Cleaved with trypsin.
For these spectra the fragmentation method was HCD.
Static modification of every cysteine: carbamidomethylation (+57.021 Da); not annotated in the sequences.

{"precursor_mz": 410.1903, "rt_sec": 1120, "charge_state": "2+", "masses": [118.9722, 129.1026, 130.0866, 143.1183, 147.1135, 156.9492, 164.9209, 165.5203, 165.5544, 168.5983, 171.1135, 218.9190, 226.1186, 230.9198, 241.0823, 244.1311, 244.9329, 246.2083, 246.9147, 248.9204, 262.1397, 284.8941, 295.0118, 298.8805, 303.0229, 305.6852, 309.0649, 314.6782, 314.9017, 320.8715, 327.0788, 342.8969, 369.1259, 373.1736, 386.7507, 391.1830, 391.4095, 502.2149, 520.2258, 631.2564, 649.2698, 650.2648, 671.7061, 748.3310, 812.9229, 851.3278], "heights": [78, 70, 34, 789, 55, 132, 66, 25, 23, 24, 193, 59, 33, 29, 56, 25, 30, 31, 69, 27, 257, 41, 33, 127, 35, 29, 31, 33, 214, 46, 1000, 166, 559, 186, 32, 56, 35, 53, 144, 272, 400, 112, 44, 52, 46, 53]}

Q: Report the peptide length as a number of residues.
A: 7 amino acid residues.

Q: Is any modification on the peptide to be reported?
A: No, none to report.

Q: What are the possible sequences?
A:
* AVEEEDK | firm, 99%

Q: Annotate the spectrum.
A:
- a2, 143.1183
- y5, 649.2698
- y5-H2O, 631.2564
- y2, 262.1397
- b2, 171.1135
- y3-H2O, 373.1736
- y4, 520.2258
- y1-H2O, 129.1026
- y3, 391.1830
- y1, 147.1135
- y4-H2O, 502.2149
- y6, 748.3310
- y1-NH3, 130.0866
- y2-H2O, 244.1311

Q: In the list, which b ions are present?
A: b2.

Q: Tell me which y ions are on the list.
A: y1, y2, y3, y4, y5 and y6.